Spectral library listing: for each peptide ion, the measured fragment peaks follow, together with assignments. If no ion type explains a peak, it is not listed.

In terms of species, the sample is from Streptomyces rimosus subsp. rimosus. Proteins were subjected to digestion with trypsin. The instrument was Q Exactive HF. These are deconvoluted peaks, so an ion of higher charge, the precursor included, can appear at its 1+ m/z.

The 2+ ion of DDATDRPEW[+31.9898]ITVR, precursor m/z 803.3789
(158.092 96) y1-17
(173.129 62) internal TV-28
(175.119 736) y1
(201.125 74) internal TV
(231.062 143) b2
(257.161 119) y2-17
(274.188 58) y2
(302.099 102) b3
(358.210 155) y3-17
(375.236 68) y3
(383.204 114) internal RPE
(488.322 219) y4
(646.278 64) a6
(674.277 260) b6
(706.395 59) y5
(771.327 83) b7
(817.425 120) y6-18
(872.376 396) a8
(900.371 999) b8
(914.471 152) y7-18
(932.485 399) y7
(1070.573 184) y8-18
(1088.587 584) y8
(1186.589 96) y9-17
(1357.690 295) y11-18
(1431.635 64) b12
(1472.708 184) y12-18
(1490.726 533) y12
Probability: 0.90

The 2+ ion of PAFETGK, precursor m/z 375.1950
(70.066 999) immonium P
(84.082 108) immonium K-17
(101.108 11) immonium K
(120.081 58) immonium F
(129.103 120) y1-18
(130.087 56) y1-17
(141.103 283) a2
(147.113 81) y1
(169.098 164) b2
(186.124 32) y2-18
(187.108 10) y2-17
(191.118 36) internal AF-28
(204.135 118) y2
(219.113 50) internal AF
(249.124 16) internal FE-28
(277.119 42) internal FE
(287.172 23) y3-18
(305.183 229) y3
(316.167 26) b3
(348.157 25) internal AFE
(378.168 14) internal FET
(416.216 54) y4-18
(434.226 50) y4
(445.212 13) b4
(528.247 11) b5-18
(581.295 121) y5
(634.324 15) y6-18
(652.332 182) y6
(749.389 88) prec
Probability: 0.99